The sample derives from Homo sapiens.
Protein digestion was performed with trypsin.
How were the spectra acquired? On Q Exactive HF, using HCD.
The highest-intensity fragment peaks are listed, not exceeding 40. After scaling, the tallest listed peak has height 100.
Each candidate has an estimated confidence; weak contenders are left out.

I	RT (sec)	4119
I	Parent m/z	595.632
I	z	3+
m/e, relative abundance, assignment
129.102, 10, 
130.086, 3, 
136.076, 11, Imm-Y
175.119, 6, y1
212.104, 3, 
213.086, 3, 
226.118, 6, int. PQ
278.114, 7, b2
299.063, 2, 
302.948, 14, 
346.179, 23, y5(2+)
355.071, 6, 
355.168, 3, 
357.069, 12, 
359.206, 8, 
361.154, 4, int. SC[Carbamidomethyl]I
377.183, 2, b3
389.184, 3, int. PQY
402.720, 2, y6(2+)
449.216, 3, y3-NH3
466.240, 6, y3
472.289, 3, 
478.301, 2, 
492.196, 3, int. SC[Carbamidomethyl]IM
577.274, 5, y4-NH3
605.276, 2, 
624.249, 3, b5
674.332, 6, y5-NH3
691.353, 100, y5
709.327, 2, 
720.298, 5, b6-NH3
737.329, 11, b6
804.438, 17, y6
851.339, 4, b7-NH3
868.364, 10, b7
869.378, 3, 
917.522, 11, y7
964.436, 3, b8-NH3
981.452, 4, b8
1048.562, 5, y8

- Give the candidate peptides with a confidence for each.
  #1 YNVSC[Carbamidomethyl]IMILPQYQR: secure, 99%

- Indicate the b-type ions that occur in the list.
  b2, b3, b5, b6, b7 and b8.

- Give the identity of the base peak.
  That peak, m/z 691.353, is y5: the last 5 residues (PQYQR), charge 1+.

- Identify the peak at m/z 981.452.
  The peak at m/z 981.452 comes from b8, that is, the first 8 residues (YNVSCIMI), charge 1+.

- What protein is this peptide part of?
  Histone acetyltransferase KAT6A (KAT6A, Q92794), residues 642 to 655.